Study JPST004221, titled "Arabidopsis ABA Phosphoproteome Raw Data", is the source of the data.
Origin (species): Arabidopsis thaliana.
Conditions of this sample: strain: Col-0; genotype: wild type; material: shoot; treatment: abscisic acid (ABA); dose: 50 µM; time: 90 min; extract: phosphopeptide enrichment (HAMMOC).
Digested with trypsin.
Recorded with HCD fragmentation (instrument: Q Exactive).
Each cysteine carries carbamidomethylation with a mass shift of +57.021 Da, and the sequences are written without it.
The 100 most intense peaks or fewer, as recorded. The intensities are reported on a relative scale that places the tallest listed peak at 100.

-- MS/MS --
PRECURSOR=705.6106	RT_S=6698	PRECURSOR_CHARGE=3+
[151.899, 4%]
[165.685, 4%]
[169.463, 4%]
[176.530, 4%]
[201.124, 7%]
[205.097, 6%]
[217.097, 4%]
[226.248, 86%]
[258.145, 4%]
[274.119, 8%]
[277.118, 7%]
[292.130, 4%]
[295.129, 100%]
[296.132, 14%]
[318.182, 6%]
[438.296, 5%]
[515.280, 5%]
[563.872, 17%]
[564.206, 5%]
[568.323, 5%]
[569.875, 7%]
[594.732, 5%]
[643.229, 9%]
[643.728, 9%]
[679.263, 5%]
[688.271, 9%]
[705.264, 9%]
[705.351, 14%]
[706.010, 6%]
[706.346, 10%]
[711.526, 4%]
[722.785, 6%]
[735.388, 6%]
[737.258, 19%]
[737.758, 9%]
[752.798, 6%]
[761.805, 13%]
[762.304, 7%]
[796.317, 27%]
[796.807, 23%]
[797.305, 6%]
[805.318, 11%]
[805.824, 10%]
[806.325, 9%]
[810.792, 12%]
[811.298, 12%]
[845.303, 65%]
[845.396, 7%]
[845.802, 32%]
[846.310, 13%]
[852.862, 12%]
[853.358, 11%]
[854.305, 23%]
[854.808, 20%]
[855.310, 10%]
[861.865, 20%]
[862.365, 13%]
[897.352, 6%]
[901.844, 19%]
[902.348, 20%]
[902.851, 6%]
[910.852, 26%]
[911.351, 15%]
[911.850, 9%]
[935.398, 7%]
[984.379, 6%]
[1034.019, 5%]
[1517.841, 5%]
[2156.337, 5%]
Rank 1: KEEKEES[+79.9663]DDDMGFSLFE, probability 0.99
PTMs: phosphorylation on S7
Formula: C86H128N19O39PS
Explained intensity: 64%
Precursor neutral mass: 2113.810 Da
Fragment annotation:
m/z 201.124: int. SL
m/z 205.097: int. GF
m/z 258.145: b2
m/z 274.119: int. GFS-18
m/z 277.118: y2-18
m/z 292.130: int. GFS
m/z 295.129: y2
m/z 296.132: y2 isotope
m/z 515.280: b4
m/z 643.229: b10^2
m/z 643.728: b10^2 isotope
m/z 688.271: b12-98^2
m/z 737.258: b12^2
m/z 737.758: b12^2 isotope
m/z 761.805: b13-98^2
m/z 762.304: b13-98^2 isotope
m/z 805.318: b14-98^2
m/z 805.824: b14-98^2 isotope
m/z 806.325: b14-98^2 2nd isotope
m/z 810.792: b13^2
m/z 811.298: b13^2 isotope
m/z 845.303: b14-18^2
m/z 845.802: b14-18^2 isotope
m/z 846.310: b14-18^2 2nd isotope
m/z 854.305: b14^2
m/z 854.808: b14^2 isotope
m/z 855.310: b14^2 2nd isotope
m/z 861.865: b15-98^2
m/z 862.365: b15-98^2 isotope
m/z 901.844: b15-18^2
m/z 902.348: b15-18^2 isotope
m/z 902.851: b15-18^2 2nd isotope
m/z 910.852: b15^2
m/z 911.351: b15^2 isotope
m/z 911.850: b15^2 2nd isotope
m/z 935.398: b16-98^2
m/z 984.379: b16^2